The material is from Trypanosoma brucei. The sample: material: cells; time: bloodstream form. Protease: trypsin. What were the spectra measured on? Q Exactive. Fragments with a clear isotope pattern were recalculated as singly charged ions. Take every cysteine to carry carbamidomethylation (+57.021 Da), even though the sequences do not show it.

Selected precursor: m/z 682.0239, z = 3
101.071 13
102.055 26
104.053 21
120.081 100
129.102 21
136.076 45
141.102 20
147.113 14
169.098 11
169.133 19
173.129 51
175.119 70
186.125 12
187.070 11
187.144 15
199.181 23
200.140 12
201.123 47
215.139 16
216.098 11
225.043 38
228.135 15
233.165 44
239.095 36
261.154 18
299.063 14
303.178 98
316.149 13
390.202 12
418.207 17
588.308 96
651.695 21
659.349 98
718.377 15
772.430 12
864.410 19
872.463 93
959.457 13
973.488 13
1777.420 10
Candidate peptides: {"SLDDVKSEVLGELAAVDQR": "99%"}
Mass error: +0.7 ppm; Matched intensity: 45%; Cleavages seen: 9 of 18; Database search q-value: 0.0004; Protein match: Uncharacterized protein (Tb11.02.4540, Q384Z8); Protein positions: 276-294; Neutral mass: 2043.050 Da; Order taken from the database: S1-L2, D4-V9, L10-E12, A15-V16
Interpreted peaks: 303.178 = y2, 659.349 = y6, 588.308 = y5, 175.119 = y1, 173.129 = a2, 201.123 = b2, 102.055 = immonium E, 418.207 = y3, 101.071 = immonium Q, 316.149 = b3, 973.488 = b9, 772.430 = y7, 187.070 = internal GE